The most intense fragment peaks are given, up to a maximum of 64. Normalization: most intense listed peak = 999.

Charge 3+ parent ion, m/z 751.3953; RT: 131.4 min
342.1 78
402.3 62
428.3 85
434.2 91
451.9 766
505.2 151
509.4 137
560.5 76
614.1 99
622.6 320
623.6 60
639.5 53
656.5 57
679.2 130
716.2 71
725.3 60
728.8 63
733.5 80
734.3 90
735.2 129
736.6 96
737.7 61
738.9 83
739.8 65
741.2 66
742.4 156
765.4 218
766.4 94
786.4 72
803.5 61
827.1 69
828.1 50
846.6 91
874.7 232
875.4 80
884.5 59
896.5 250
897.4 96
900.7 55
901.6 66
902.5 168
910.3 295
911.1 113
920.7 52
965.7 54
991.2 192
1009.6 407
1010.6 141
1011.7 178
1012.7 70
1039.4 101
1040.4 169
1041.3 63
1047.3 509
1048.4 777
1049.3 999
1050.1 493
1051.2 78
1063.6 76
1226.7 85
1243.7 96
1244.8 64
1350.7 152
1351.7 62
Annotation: 402.3 -> y_6 2+, 428.3 -> y_3, 434.2 -> b_1, 451.9 -> y_7 2+, 505.2 -> b_2, 509.4 -> y_8 2+, 622.6 -> y_10 2+, 639.5 -> y_5-NH3, 656.5 -> y_5, 679.2 -> y_11 2+, 725.3 -> b_10 2+, 765.4 -> b_4, 766.4 -> b_4 isotope, 786.4 -> y_6-NH3, 803.5 -> y_6, 874.7 -> y_14 2+, 884.5 -> y_7-H2O, 896.5 -> b_5, 897.4 -> b_5 isotope, 902.5 -> y_7, 910.3 -> y_15 2+, 991.2 -> b_14 2+, 1009.6 -> b_6, 1010.6 -> b_6 isotope, 1039.4 -> b_15 2+, 1226.7 -> y_10-NH3, 1243.7 -> y_10, 1244.8 -> y_10 isotope, 1350.7 -> b_9, 1351.7 -> b_9 isotope
Candidate: [TMTpro]-EAPYMLPEDVFVERPR
ID confidence: high, 99%
Chemical formula: C96[13C]7H159N23[15N]2O29S
Monoisotopic mass: 2251.1632 Da
Error: +0.4 ppm
Bonds covered: 12 of 15
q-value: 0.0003
Precursor neutral mass: 2251.164 Da
Residues whose order the peaks leave open: P3-Y4, P7-E8, V12-E13

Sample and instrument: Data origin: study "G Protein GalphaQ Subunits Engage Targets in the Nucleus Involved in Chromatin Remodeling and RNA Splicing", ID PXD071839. Species sampled: Homo sapiens. Sample conditions: strain: HEK293A; material: cells; extract: streptavidin pulldown of biotinylated proteins; multiplexed conditions: Galphaq(Q209L)-TurboID, Galphaq(wild type)-TurboID, TurboID-CaaX control. The digestion used trypsin. Spectra from Orbitrap Fusion, fragmentation method CID. Expect fragment mass errors of up to 0.5 m/z.